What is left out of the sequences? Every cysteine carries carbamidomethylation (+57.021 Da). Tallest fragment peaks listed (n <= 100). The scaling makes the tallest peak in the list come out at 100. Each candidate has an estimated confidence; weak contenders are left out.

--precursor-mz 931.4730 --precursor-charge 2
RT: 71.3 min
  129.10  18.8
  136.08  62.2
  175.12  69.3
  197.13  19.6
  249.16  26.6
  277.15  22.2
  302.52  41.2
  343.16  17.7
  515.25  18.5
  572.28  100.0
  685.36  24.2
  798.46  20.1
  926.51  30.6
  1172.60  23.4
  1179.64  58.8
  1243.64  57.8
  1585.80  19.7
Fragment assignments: 136.08 is Imm-Y | 175.12 is y1 | 249.16 is a2 | 277.15 is b2 | 343.16 is ADGV internal | 515.25 is y4 | 572.28 is y5 | 685.36 is y6 | 798.46 is y7 | 926.51 is y8 | 1172.60 is y10 | 1179.64 is y11-CH4SO | 1243.64 is y11 | 1585.80 is y15
Sequences that fit: {"IYADGVAM(ox)VQLLGPQDR": "90%"}
Molecular formula: C81H132N22O26S; Error: -4.8 ppm; Share of listed intensity explained: 87%; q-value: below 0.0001; Protein match: PhoH-like protein (F6W70_09560, A0A4Y4B337); Location: 23-39; Order not fixed by the main ion series: I1-Y2, A3-V6, M8-V9, P14-D16

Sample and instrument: Taxonomy: Microbacterium sp. The digestion used trypsin. Measured on Q Exactive HF.